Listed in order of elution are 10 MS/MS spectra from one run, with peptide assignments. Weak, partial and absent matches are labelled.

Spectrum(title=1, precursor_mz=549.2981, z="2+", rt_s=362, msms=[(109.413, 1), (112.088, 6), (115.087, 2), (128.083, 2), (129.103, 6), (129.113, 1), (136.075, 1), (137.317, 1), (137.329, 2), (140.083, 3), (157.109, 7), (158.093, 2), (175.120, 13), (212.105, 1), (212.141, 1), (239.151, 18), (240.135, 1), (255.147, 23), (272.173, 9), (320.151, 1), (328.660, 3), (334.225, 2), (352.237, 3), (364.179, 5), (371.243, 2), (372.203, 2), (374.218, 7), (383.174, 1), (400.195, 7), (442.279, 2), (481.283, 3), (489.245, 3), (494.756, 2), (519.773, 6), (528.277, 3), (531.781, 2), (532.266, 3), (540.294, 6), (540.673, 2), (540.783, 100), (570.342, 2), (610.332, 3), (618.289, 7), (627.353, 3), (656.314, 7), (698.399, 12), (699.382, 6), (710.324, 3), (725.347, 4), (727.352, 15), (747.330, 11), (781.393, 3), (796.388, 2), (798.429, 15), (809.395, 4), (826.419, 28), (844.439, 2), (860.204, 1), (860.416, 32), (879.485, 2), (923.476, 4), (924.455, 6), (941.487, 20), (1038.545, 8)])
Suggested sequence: RNEAGQAVPR
How sure: 99%
Fragment matches: 175.12 (y1), 272.17 (y2), 371.24 (y3), 442.28 (y4), 570.34 (y5), 698.40 (y7), 941.49 (y9), 400.20 (b3), 656.31 (b6), 328.66 (b6^2), 727.35 (b7), 364.18 (b7^2), 826.42 (b8), 923.48 (b9), 157.11 (y1-H2O), 158.09 (y1-NH3), 255.15 (y2-NH3), 610.33 (y6-NH3), 924.46 (y9-NH3), 383.17 (b3-NH3), 320.15 (b6-NH3^2), 710.32 (b7-NH3), 809.40 (b8-NH3), 129.11 (a1), 372.20 (a3), 798.43 (a8), 540.29 (precursor-H2O^2), 540.78 (precursor-NH3^2), 112.09 (R-NH3 immonium)

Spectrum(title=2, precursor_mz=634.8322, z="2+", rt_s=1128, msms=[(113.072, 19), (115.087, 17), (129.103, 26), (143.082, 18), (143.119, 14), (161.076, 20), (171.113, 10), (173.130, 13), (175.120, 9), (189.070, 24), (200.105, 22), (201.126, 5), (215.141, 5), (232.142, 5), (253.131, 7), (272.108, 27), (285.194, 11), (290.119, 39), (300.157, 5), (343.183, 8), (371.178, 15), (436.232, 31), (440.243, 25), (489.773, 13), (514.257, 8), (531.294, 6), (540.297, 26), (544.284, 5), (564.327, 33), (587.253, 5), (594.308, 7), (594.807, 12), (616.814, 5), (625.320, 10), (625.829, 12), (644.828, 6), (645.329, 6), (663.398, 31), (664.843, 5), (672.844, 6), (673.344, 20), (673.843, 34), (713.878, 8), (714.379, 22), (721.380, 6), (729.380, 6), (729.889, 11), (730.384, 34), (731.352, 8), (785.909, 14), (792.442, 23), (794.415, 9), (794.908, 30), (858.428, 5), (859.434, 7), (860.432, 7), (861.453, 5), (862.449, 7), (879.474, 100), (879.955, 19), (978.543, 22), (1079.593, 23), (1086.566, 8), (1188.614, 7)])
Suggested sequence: GMTVSEVKGFGR via the M+1 peak
How sure: 99%
Fragment matches: 175.12 (y1), 232.14 (y2), 436.23 (y4), 564.33 (y5), 663.40 (y6), 792.44 (y7), 879.47 (y8), 440.24 (y8^2), 978.54 (y9), 489.77 (y9^2), 1079.59 (y10), 540.30 (y10^2), 189.07 (b2), 290.12 (b3), 862.45 (y8-NH3), 531.29 (y10-H2O^2), 272.11 (b3-H2O), 371.18 (b4-H2O), 587.25 (b6-H2O), 161.08 (a2), 625.32 (precursor-H2O^2), 173.13 (internal-TV-CO), 201.13 (internal-TV), 285.19 (internal-VKG)

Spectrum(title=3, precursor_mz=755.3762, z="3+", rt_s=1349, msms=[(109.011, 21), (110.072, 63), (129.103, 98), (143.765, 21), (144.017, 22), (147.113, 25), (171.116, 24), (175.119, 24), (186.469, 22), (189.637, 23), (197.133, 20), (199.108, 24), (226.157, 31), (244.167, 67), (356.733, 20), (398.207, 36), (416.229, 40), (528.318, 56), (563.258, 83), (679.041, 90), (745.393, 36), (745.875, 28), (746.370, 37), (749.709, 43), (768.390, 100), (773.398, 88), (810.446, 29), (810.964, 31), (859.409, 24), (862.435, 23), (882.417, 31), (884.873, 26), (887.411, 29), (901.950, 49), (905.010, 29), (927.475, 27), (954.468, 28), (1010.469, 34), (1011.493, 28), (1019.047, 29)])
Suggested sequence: AYRGDPLPGDKAYEFAMHPK via the M+1 peak
How sure: 90%
Fragment matches: 147.11 (y1), 244.17 (y2), 859.41 (y7), 563.26 (b5), 773.40 (b7), 927.48 (b9), 1010.47 (b18^2), 129.10 (y1-H2O), 226.16 (y2-H2O), 398.21 (internal-PGDK), 110.07 (H immonium)

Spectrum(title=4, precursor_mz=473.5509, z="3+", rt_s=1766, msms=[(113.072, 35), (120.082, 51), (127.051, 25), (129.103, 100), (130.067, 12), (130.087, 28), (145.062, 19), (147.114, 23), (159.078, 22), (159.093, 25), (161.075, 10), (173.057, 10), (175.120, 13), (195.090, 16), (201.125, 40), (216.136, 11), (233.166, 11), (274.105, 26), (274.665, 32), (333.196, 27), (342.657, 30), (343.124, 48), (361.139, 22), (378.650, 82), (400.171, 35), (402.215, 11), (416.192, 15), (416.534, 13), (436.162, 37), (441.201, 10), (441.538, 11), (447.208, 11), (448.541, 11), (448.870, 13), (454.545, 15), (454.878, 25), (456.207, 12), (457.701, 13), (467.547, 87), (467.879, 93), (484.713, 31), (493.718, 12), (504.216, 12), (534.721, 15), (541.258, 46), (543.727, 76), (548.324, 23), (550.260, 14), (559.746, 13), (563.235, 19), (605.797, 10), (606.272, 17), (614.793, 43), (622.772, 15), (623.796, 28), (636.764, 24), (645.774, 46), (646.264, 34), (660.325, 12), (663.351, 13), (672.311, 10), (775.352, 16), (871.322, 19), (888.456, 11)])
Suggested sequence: GDFLGLDDSKWK, carrying a calcium ion in place of two protons (+37.947 Da) at an undetermined site
How sure: 90%
Fragment matches: 147.11 (y1), 333.20 (y2), 548.32 (y4), 274.67 (y4^2), 663.35 (y5), 493.72 (y8^2), 550.26 (y9^2), 623.80 (y10^2), 454.55 (y11^3), 173.06 (b2), 871.32 (b8), 543.73 (b10^2), 636.76 (b11^2), 129.10 (y1-H2O), 130.09 (y1-NH3), 456.21 (y7-H2O^2), 484.71 (y8-H2O^2), 541.26 (y9-H2O^2), 614.79 (y10-H2O^2), 672.31 (y11-H2O^2), 534.72 (b10-H2O^2), 145.06 (a2), 467.55 (precursor-H2O^3), 467.88 (precursor-NH3^3), 216.14 (internal-SK), 402.22 (internal-SKW), 120.08 (F immonium), 159.09 (W immonium)

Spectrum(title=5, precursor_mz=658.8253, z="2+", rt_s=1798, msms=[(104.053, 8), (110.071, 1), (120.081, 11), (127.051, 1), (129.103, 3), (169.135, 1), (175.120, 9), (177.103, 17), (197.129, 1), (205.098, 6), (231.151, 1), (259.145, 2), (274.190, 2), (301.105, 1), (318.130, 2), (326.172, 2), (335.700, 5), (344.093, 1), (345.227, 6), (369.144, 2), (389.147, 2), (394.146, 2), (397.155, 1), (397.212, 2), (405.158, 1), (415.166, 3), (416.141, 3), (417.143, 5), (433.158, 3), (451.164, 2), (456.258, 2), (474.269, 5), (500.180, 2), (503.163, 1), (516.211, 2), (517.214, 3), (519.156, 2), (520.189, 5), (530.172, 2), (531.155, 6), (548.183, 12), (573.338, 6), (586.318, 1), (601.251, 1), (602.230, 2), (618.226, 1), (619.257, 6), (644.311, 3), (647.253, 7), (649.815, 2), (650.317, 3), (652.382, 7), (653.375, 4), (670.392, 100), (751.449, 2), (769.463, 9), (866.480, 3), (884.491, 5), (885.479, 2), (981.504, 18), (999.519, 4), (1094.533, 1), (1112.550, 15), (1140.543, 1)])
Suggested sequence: GFMD[-18.0106]DVPVEAVR
How sure: 70%
Other possibilities: GFMDD[-18.0106]VPVEAVR, probability 15%
These differ only in where the modification sits.
Fragment matches (first sequence): 175.12 (y1), 274.19 (y2), 345.23 (y3), 474.27 (y4), 573.34 (y5), 670.39 (y6), 335.70 (y6^2), 769.46 (y7), 884.49 (y8), 981.50 (y9), 1112.55 (y10), 205.10 (b2), 433.16 (b4), 548.18 (b5), 647.25 (b6), 456.26 (y4-H2O), 652.38 (y6-H2O), 751.45 (y7-H2O), 866.48 (y8-H2O), 1094.53 (y10-H2O), 318.13 (b3-H2O), 530.17 (b5-H2O), 177.10 (a2), 520.19 (a5), 619.26 (a6), 649.82 (precursor-H2O^2), 169.14 (internal-VP-CO), 197.13 (internal-VP), 326.17 (internal-PVE), 344.09 (internal-MD[-18.0106]D), 397.21 (internal-PVEA), 104.05 (M immonium), 120.08 (F immonium), 650.32 (precursor-H2O^2 13C)

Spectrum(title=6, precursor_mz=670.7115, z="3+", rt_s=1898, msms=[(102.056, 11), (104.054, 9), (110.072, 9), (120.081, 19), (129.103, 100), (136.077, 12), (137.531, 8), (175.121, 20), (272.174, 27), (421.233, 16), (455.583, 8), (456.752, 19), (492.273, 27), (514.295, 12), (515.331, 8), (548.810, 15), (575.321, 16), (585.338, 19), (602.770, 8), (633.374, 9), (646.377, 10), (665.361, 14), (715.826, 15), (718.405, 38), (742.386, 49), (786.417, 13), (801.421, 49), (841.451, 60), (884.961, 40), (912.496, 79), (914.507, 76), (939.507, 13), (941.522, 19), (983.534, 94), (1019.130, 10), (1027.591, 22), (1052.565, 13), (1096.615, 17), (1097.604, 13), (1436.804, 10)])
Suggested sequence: KIGFEPELLAAVD[-18.0106]EVNKR
How sure: 65%
Other possibilities: KIGFEPELLAAVDE[-18.0106]VNKR, probability 20%
These differ only in where the modification sits.
Fragment matches (first sequence): 175.12 (y1), 742.39 (y6), 841.45 (y7), 421.23 (y7^2), 912.50 (y8), 456.75 (y8^2), 983.53 (y9), 492.27 (y9^2), 1096.62 (y10), 548.81 (y10^2), 718.41 (y13^2), 884.96 (y16^2), 941.52 (y17^2), 575.32 (b5), 801.42 (b7), 914.51 (b8), 1027.59 (b9), 514.30 (b9^2), 585.34 (b11^2), 102.06 (E immonium), 120.08 (F immonium)

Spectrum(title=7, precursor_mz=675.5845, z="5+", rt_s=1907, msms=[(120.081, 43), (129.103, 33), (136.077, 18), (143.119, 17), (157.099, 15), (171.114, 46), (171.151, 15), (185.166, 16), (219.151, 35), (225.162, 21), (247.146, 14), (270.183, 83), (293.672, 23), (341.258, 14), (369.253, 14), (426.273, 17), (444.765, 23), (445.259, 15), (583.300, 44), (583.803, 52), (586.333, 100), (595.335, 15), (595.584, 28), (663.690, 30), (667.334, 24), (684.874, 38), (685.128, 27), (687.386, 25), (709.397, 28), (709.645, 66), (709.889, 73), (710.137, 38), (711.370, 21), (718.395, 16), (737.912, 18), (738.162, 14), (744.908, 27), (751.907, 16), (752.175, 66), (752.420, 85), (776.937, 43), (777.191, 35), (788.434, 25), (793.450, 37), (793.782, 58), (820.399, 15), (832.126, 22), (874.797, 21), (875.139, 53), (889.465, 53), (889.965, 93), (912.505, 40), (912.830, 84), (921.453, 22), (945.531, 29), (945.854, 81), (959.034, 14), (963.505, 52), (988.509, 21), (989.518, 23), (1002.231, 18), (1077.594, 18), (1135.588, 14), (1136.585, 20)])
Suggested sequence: IGVVGIVIEDPKHVSDKVNAVISDHGHIVLGR via the M+1 peak
How sure: 50%
Other possibilities: IGVVGIVIEDPKHVSDKVN[+0.9840]AVISDHGHIVLGR, probability 40%
The extra dalton could be deamidation or an isotope peak.
Fragment matches (first sequence): 444.77 (y8^2), 687.39 (y13^2), 959.03 (y18^2), 718.40 (y20^3), 793.45 (y22^3), 912.51 (y25^3), 945.53 (y26^3), 1002.23 (y28^3), 171.11 (b2), 270.18 (b3), 369.25 (b4), 426.27 (b5), 874.80 (b25^3), 143.12 (a2), 341.26 (a4), 793.78 (y22^3 13C), 875.14 (b25^3 13C)

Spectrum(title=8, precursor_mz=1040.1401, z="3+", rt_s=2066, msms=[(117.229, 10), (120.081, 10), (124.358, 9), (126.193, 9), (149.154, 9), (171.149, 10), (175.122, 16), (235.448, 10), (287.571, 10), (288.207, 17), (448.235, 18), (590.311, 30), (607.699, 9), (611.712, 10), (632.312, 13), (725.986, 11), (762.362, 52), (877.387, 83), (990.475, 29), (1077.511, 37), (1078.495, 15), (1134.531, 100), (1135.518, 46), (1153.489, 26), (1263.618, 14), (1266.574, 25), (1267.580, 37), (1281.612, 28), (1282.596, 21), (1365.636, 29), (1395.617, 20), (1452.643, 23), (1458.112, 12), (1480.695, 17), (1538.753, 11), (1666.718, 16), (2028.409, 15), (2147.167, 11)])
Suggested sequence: MAQDFSMRDAIVDGQGNFGSIDGDAAAAMR via the M+1 peak
How sure: 90%
Fragment matches: 175.12 (y1), 448.24 (y4), 590.31 (y6), 762.36 (y8), 877.39 (y9), 990.48 (y10), 1077.51 (y11), 1134.53 (y12), 1281.61 (y13), 1395.62 (y14), 1452.64 (y15), 1153.49 (b10), 1266.57 (b11), 1365.64 (b12), 1480.70 (b13), 120.08 (F immonium), 1267.58 (b11 13C)

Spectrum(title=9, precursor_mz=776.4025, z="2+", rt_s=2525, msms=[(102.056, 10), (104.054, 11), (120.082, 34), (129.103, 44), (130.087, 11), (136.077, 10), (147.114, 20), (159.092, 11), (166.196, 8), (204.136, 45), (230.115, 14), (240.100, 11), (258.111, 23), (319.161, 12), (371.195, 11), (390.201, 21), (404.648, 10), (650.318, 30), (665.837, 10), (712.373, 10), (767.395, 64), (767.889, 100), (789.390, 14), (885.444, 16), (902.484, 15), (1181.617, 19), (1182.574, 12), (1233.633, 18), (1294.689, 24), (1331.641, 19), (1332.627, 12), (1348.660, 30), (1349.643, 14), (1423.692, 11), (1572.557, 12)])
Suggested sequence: QEIFDRIPYADGK
How sure: 99%
Fragment matches: 147.11 (y1), 204.14 (y2), 319.16 (y3), 390.20 (y4), 650.32 (y6), 1181.62 (y10), 1294.69 (y11), 712.37 (y12^2), 258.11 (b2), 371.20 (b3), 789.39 (b6), 902.48 (b7), 1233.63 (b10), 1348.66 (b11), 129.10 (y1-H2O), 130.09 (y1-NH3), 240.10 (b2-H2O), 885.44 (b7-NH3), 1331.64 (b11-NH3), 665.84 (b11-H2O^2), 230.12 (a2), 767.40 (precursor-H2O^2), 767.89 (precursor-NH3^2), 102.06 (E immonium), 120.08 (F immonium), 136.08 (Y immonium)

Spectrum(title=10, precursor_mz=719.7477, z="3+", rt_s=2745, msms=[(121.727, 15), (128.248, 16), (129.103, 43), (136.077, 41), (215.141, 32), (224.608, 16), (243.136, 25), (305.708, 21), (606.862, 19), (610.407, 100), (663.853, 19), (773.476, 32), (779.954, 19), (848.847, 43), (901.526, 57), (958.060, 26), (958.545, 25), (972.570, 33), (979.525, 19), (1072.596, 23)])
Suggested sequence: LELDKLMDLLAQYPLKPR via the M+1 peak
How sure: 90%
Fragment matches: 610.41 (y5), 305.71 (y5^2), 773.48 (y6), 901.53 (y7), 972.57 (y8), 243.14 (b2), 215.14 (a2), 136.08 (Y immonium)

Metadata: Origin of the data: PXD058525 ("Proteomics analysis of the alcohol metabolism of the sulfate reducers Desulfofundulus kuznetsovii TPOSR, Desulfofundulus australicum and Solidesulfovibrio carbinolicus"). Mid-exponential cells pelleted, sonicated, reduced (DTT), urea-denatured, acrylamide-alkylated, protein aggregation capture on magnetic beads, on-bead trypsin digestion, C8 cleanup; label-free nLC-MS/MS on Orbitrap Exploris 480. The proteins had been digested by trypsin. Instrument used: Orbitrap Exploris 480. Fragmentation used: HCD.